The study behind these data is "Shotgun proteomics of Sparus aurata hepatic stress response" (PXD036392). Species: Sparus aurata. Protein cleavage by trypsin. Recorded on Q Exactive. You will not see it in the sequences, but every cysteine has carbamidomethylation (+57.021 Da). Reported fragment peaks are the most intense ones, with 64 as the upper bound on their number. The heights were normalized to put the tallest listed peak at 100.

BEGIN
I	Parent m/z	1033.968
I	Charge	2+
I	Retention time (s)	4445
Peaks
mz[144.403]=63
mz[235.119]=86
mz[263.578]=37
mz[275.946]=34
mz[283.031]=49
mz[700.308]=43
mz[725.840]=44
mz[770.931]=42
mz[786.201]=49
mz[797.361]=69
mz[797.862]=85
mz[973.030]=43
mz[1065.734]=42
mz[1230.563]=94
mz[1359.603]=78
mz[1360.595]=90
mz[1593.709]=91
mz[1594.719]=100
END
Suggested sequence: SGTVEPHEMSQAISSMGYR (tentative, 60%)
What each peak is: 700.31 -> y(6), 797.36 -> y(14)^2, 797.86 -> y(14)^2+i, 1230.56 -> y(11), 1359.60 -> y(12), 1360.60 -> y(12)+i, 1593.71 -> y(14), 1594.72 -> y(14)+i